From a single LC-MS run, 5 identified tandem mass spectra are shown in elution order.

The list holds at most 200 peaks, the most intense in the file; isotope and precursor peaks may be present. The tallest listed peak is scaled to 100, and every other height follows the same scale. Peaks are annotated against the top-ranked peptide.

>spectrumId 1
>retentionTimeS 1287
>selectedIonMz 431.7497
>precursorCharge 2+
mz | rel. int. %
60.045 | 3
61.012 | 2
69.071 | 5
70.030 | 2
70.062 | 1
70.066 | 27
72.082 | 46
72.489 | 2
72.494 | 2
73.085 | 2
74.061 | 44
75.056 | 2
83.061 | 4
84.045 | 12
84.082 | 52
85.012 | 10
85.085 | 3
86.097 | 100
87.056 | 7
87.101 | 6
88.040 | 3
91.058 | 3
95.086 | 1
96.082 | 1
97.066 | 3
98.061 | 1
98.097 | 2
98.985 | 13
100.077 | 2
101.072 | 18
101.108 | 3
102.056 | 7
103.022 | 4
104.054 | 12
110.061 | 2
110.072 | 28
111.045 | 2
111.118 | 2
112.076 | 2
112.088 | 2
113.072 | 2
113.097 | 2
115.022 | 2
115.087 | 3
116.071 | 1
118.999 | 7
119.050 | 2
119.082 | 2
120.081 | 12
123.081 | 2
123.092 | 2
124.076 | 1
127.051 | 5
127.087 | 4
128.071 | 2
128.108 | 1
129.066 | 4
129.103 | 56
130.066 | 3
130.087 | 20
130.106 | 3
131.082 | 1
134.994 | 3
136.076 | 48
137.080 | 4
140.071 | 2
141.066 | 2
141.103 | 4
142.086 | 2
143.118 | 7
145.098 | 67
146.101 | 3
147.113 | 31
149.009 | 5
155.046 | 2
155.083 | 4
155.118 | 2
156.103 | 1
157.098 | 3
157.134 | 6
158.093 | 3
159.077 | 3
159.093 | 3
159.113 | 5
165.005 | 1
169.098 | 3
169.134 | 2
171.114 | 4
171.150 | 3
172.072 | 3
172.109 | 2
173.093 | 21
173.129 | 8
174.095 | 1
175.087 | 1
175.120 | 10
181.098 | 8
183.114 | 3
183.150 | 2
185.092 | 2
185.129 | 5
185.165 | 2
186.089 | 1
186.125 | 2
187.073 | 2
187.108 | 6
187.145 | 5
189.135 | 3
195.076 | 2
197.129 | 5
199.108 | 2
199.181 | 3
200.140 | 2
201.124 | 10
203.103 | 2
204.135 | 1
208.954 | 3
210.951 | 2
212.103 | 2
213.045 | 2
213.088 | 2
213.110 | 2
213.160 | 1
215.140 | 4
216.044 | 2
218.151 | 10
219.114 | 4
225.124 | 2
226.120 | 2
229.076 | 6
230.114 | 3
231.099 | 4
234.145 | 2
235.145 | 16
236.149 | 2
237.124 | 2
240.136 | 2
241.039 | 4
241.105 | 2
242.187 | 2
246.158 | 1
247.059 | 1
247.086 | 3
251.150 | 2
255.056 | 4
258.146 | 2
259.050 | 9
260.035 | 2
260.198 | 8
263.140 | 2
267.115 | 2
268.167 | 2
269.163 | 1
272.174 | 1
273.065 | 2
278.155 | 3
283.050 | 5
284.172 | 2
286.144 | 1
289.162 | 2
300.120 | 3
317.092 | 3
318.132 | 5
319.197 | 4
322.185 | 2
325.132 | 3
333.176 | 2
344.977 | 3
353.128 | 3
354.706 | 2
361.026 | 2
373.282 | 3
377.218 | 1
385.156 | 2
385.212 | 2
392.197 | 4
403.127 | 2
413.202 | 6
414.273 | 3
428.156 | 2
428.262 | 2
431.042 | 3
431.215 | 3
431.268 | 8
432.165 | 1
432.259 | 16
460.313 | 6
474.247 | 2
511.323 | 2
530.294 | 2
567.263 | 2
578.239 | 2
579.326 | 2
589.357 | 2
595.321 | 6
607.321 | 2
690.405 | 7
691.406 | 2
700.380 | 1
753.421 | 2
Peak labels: 147.11: y(1) +K, 260.20: y(2) +I, 373.28: y(3) +L, 460.31: y(4) +S, 589.36: y(5) +E, 690.41: y(6) +T, 173.09: b(2) +TA, 129.10: y(1)-H2O, 130.09: y(1)-NH3, 242.19: y(2)-H2O, 155.08: b(2)-H2O, 74.06: a(1), 145.10: a(2), 300.12: int. TES-H2O, 318.13: int. TES, 431.22: int. TESL, 60.05: S immonium, 84.05: E-H2O immonium, 84.08: K-NH3 immonium, 86.10: L/I immonium, 101.11: K immonium, 102.06: E immonium, 85.09: K-NH3 immonium iso1, 87.10: L/I immonium iso1, 130.11: y(1)-H2O iso1, 146.10: a(2) iso1, 174.10: b(2) iso1, 691.41: y(6) iso1
First choice: TATESLIK (99%)

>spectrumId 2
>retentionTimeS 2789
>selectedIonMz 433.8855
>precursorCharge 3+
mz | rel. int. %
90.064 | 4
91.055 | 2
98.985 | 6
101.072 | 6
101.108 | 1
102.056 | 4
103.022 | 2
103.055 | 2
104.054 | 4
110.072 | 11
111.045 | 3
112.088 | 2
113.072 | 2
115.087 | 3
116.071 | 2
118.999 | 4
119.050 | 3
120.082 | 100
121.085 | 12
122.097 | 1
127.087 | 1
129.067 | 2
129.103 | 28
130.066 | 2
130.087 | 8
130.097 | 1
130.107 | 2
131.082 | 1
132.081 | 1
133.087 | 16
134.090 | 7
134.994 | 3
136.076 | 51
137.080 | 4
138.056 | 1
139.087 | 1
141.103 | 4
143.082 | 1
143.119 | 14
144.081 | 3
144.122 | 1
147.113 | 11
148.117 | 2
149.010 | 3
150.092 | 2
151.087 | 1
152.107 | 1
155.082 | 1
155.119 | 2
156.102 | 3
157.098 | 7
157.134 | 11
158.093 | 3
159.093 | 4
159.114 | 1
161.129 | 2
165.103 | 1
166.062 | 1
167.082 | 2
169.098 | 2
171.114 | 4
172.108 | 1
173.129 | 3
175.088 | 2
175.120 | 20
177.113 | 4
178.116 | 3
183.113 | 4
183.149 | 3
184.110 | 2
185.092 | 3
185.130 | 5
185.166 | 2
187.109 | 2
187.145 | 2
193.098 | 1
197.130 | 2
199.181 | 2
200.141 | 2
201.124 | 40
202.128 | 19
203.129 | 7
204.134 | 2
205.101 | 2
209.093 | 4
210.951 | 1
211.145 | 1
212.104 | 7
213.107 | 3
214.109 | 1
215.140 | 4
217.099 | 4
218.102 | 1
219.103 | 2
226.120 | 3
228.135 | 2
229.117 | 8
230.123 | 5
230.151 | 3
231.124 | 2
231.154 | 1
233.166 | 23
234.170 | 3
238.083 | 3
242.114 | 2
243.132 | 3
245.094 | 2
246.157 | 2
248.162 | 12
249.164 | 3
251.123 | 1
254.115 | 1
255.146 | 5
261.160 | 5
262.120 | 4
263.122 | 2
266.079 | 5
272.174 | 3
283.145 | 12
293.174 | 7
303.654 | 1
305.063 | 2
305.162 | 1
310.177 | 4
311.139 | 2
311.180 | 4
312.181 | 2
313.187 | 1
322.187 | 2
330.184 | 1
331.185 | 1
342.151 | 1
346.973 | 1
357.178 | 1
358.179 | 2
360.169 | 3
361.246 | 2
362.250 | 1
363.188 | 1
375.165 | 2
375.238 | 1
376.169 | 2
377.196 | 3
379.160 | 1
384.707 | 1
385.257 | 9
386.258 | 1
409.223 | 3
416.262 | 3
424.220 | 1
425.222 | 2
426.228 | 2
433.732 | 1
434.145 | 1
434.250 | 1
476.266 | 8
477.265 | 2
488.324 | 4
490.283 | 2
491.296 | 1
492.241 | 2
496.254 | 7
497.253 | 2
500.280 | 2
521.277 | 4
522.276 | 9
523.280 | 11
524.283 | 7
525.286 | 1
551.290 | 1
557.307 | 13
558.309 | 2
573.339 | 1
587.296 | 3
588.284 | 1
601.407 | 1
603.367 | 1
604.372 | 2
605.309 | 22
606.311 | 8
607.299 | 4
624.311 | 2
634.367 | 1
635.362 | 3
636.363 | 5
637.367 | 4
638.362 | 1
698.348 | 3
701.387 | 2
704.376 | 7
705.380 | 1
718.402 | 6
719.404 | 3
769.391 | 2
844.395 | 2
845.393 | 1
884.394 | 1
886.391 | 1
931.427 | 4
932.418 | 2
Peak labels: 175.12: y(1) +R, 322.19: y(2) +F, 409.22: y(3) +S, 496.25: y(4) +S, 624.31: y(5) +Q, 844.40: y(7) +GY, 931.43: y(8) +S, 185.13: b(2) +AL, 158.09: y(1)-NH3, 305.16: y(2)-NH3, 303.65: y(5)-H2O 2+, 157.13: a(2), 242.11: int. PSG, 379.16: int. YQS, 101.07: Q immonium, 112.09: R-NH3 immonium, 120.08: F immonium, 136.08: Y immonium, 121.09: F immonium iso1, 137.08: Y immonium iso1, 497.25: y(4) iso1, 845.39: y(7) iso1
First choice: ALSPSGYQSSFR (99%)

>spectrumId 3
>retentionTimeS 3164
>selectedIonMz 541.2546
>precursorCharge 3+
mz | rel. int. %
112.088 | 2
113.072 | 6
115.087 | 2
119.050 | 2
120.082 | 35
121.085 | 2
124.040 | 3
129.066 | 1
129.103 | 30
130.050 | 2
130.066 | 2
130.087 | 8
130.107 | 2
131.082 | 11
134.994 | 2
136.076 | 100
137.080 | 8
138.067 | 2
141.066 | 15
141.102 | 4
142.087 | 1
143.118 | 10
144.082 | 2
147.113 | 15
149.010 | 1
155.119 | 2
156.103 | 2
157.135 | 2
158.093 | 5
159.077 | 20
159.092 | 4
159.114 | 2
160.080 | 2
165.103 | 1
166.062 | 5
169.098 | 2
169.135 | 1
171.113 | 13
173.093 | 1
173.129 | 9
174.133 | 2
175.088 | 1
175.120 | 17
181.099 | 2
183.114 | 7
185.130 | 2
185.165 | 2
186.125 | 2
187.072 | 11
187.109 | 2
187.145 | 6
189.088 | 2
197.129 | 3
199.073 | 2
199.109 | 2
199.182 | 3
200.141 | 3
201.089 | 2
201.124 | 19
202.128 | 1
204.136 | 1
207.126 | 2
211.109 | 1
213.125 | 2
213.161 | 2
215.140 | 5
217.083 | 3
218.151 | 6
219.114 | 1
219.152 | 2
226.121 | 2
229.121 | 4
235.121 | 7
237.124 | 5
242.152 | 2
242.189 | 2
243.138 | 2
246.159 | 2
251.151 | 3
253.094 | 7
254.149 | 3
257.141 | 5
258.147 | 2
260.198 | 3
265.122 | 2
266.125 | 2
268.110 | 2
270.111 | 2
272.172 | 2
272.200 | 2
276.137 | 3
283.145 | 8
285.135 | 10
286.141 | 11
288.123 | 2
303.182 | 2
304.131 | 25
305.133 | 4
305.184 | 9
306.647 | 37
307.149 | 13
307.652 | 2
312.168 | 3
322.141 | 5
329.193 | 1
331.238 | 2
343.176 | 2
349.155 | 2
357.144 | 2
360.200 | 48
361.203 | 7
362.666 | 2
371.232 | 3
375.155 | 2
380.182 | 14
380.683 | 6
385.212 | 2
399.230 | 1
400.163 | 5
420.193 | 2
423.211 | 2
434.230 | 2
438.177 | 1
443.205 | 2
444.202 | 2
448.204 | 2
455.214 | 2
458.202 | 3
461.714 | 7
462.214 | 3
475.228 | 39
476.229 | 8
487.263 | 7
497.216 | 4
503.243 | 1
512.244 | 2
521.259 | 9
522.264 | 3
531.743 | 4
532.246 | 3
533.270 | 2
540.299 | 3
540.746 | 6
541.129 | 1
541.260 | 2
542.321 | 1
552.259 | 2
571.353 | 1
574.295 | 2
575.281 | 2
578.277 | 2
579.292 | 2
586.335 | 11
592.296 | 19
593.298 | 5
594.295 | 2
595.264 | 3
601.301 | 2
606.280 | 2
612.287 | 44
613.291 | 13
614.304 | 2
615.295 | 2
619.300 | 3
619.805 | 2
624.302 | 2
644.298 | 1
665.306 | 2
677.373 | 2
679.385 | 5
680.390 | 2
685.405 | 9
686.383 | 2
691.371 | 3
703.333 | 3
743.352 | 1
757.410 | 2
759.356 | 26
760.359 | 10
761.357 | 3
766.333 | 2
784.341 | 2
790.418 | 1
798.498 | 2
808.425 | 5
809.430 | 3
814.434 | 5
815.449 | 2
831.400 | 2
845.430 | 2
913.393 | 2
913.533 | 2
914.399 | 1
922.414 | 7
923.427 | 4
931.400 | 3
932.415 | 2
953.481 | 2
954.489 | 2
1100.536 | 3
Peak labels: 147.11: y(1) +K, 218.15: y(2) +A, 305.18: y(3) +S, 434.23: y(4) +E, 521.26: y(5) +S, 592.30: y(6) +A, 691.37: y(7) +V, 1100.54: y(10) +FDF, 619.30: y(11) 2+ +H, 187.07: b(2) +GE, 288.12: b(3) +T, 784.34: b(7), 931.40: b(8) +F, 129.10: y(1)-H2O, 130.09: y(1)-NH3, 200.14: y(2)-H2O, 201.12: y(2)-NH3, 503.24: y(5)-H2O, 574.30: y(6)-H2O, 270.11: b(3)-H2O, 913.39: b(8)-H2O, 159.08: a(2), 541.26: precursor 3+, 120.08: F immonium, 121.09: F immonium iso1, 160.08: a(2) iso1, 202.13: y(2)-NH3 iso1, 219.15: y(2) iso1, 522.26: y(5) iso1, 593.30: y(6) iso1, 619.81: y(11) 2+ iso1, 914.40: b(8)-H2O iso1
First choice: GETPHFDFVASESAK (99%)

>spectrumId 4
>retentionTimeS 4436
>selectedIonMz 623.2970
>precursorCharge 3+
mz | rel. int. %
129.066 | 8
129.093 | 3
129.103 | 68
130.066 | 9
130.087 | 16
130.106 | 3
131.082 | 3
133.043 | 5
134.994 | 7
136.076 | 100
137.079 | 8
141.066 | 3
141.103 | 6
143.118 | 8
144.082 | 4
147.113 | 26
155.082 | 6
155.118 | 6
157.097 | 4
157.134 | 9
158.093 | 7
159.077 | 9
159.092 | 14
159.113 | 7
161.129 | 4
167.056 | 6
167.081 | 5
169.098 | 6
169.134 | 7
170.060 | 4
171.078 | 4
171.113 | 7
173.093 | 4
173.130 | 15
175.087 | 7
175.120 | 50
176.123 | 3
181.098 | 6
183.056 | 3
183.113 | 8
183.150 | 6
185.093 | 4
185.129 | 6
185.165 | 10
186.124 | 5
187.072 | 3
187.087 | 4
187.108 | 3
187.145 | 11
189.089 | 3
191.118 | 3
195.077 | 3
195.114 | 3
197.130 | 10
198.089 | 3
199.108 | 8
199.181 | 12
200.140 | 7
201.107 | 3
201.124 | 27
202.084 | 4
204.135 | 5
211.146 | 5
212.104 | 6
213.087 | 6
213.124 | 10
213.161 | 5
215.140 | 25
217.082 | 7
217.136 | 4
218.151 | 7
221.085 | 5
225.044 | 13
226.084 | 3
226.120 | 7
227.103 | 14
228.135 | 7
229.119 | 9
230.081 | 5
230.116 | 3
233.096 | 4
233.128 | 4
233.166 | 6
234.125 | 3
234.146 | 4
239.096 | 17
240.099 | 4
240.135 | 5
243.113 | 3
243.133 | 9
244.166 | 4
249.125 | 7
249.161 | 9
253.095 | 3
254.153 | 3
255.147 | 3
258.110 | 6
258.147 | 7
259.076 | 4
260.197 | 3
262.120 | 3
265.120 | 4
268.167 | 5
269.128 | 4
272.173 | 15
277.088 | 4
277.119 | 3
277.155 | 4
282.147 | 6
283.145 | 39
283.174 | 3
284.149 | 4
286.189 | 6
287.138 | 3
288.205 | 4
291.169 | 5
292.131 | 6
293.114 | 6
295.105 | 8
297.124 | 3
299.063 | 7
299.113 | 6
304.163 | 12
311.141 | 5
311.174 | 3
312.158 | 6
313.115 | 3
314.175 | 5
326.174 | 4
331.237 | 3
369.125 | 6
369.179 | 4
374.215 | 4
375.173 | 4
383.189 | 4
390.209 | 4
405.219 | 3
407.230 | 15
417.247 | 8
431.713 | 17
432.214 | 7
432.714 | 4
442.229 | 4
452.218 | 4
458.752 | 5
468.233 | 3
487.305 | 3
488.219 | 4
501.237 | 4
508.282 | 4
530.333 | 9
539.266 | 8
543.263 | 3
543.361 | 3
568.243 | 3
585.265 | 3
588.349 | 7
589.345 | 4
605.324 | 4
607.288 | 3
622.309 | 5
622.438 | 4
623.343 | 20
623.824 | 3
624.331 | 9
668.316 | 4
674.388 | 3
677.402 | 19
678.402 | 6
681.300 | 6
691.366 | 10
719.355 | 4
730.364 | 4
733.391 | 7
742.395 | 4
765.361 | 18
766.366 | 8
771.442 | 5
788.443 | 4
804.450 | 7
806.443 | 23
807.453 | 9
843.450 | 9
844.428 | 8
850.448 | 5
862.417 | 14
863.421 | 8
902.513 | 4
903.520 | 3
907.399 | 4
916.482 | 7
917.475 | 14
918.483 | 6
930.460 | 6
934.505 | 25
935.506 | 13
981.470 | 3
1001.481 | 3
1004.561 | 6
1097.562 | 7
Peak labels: 147.11: y(1) +K, 539.27: y(4) +FNM, 668.32: y(5) +E, 765.36: y(6) +P, 383.19: y(6) 2+, 862.42: y(7) +P, 431.71: y(7) 2+, 277.16: b(2) +YI, 405.22: b(3) +Q, 681.30: b(5) +M[+15.9949]E, 907.40: b(7) +PE, 129.10: y(1)-H2O, 130.09: y(1)-NH3, 375.17: y(3)-NH3, 249.16: a(2), 136.08: Y immonium, 130.11: y(1)-H2O iso1, 137.08: Y immonium iso1, 432.21: y(7) 2+ iso1, 432.71: y(7) 2+ iso2, 766.37: y(6) iso1, 863.42: y(7) iso1
First choice: YIQM[+15.9949]EPEVPPEFNMK (90%)

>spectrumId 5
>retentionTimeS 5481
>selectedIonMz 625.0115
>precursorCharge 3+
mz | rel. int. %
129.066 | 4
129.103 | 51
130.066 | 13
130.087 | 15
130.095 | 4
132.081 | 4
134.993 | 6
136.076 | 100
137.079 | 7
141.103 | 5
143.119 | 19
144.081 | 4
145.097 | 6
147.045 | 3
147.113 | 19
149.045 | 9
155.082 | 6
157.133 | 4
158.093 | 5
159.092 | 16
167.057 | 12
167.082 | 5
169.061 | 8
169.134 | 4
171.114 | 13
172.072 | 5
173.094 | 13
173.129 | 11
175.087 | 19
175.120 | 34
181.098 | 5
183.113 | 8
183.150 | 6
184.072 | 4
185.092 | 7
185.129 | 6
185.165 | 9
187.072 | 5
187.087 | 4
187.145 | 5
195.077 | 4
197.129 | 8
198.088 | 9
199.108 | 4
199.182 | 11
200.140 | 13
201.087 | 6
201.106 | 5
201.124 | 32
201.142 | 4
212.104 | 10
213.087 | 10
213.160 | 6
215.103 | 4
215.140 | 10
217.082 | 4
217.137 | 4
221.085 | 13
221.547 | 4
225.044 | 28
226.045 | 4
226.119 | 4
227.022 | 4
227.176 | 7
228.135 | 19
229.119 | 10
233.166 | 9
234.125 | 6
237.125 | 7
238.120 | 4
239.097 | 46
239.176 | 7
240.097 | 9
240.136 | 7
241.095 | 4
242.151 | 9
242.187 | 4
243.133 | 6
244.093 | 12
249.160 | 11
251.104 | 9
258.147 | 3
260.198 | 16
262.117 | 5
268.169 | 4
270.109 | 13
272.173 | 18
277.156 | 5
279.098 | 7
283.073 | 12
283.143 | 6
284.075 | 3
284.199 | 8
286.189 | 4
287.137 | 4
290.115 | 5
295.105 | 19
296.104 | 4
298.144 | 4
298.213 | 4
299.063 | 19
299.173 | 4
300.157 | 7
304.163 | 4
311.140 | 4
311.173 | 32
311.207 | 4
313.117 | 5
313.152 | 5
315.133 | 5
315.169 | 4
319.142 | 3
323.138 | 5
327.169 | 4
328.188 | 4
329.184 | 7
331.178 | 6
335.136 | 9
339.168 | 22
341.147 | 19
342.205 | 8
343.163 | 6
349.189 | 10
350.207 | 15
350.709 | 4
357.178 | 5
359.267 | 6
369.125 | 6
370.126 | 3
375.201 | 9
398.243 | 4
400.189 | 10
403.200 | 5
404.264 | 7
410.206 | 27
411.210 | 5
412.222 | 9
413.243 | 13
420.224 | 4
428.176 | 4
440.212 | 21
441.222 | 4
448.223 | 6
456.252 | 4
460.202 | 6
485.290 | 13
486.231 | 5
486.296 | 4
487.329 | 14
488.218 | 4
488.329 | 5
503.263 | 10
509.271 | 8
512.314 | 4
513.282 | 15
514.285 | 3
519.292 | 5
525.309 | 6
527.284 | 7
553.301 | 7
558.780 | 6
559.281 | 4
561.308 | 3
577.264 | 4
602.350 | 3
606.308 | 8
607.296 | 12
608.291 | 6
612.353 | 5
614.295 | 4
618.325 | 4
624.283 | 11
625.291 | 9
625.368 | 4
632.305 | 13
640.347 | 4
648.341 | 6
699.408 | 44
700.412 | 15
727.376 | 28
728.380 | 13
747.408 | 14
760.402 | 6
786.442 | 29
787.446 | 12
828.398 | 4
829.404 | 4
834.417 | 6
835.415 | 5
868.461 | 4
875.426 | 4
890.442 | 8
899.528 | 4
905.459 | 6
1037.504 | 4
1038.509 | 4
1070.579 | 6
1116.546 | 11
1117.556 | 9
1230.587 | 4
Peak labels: 147.11: y(1) +K, 260.20: y(2) +I, 359.27: y(3) +V, 487.33: y(5) +GA, 602.35: y(6) +D, 699.41: y(7) +P, 350.21: y(7) 2+, 786.44: y(8) +S, 899.53: y(9) +L, 1070.58: y(11) +GN, 187.07: b(2) +EG, 244.09: b(3) +G, 357.18: b(4) +I, 527.28: b(6) +AV, 129.10: y(1)-H2O, 130.09: y(1)-NH3, 242.19: y(2)-H2O, 169.06: b(2)-H2O, 339.17: b(4)-H2O, 410.21: b(5)-H2O, 509.27: b(6)-H2O, 329.18: a(4), 228.14: int. GGI, 242.15: int. GIA, 270.11: int. PDG, 284.20: int. IAV, 299.17: int. GGIA, 315.17: int. NLS, 335.14: int. YGN, 341.15: int. PDGA, 343.16: int. DGAV, 412.22: int. NLSP, 440.21: int. PDGAV, 448.22: int. LYGN, 553.30: int. PDGAVI, 136.08: Y immonium, 137.08: Y immonium iso1, 350.71: y(7) 2+ iso1, 411.21: b(5)-H2O iso1, 488.33: y(5) iso1, 700.41: y(7) iso1, 787.45: y(8) iso1
First choice: EGGIAVLYGNLSPDGAVIK (99%)

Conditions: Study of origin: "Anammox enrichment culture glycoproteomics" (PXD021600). Species in the dataset: Candidatus Kuenenia stuttgartensis and Candidatus Brocadia sapporoensis. The study characterises the surface-layer protein glycosylation of anammox bacteria, mainly Ca. Kuenenia stuttgartiensis, using a new untargeted glycoproteomics approach that bins glycan masses from high-resolution shotgun proteomics data. Enrichment culture biomass and a gel-isolated putative surface-layer protein of Ca. Brocadia sapporoensis were analysed. Recorded for this sample: material: enrichment culture biomass. The proteins were cleaved with trypsin. The peptide ions were fragmented by HCD; the mass spectrometer was Q Exactive.